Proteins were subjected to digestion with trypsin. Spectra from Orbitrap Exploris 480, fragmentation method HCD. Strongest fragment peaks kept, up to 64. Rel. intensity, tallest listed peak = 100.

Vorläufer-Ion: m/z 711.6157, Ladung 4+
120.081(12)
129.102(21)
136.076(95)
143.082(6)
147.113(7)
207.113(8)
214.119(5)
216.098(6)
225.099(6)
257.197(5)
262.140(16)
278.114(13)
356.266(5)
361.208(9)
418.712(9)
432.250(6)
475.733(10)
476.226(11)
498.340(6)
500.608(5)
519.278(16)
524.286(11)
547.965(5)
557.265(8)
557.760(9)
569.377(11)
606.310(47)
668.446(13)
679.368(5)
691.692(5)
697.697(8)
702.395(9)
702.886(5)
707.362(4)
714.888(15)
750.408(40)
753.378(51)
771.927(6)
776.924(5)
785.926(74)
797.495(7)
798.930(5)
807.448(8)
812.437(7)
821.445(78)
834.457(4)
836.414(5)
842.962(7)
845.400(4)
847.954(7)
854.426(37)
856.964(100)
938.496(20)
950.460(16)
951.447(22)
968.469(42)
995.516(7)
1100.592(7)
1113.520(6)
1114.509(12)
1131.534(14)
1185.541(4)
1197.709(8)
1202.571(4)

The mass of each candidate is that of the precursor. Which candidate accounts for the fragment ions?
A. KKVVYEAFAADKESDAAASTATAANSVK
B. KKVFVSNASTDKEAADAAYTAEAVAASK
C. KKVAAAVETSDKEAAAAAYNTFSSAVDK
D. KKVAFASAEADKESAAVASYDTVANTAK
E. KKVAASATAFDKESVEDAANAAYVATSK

C, peptide KKVAAAVETSDKEAAAAAYNTFSSAVDK. Per candidate, the matched b and y ions number 5 for A, 4 for B, 31 for C, 4 for D and 6 for E.

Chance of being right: 99%
Assigned peaks:
120.081: Imm-F
129.102: b2²⁺
136.076: Imm-Y
143.082: internal AA
147.113: y1
214.119: internal AAA
216.098: internal NT
257.197: b2
262.140: y2
278.114: internal YN
356.266: b3
361.208: y3
418.712: y8-H2O²⁺
432.250: y4
475.733: y9-H2O²⁺
476.226: y9-NH3²⁺
498.340: b5
500.608: b15³⁺
519.278: y5
524.286: b16³⁺
547.965: b17³⁺
557.265: y10-H2O²⁺
557.760: y10-NH3²⁺
569.377: b6
606.310: y6
668.446: b7
679.368: b13²⁺
697.697: b21³⁺
707.362: parent-NH3⁴⁺
714.888: b14²⁺
750.408: b15²⁺
753.378: y7
776.924: b16-H2O²⁺
785.926: b16²⁺
797.495: b8
812.437: b17-H2O²⁺
821.445: b17²⁺
836.414: y8-H2O
847.954: b18-H2O²⁺
854.426: y8
856.964: b18²⁺
938.496: b19²⁺
950.460: y9-H2O
951.447: y9-NH3
968.469: y9
995.516: b20²⁺
1100.592: b11
1113.520: y10-H2O
1114.509: y10-NH3
1131.534: y10
1185.541: y11-NH3
1202.571: y11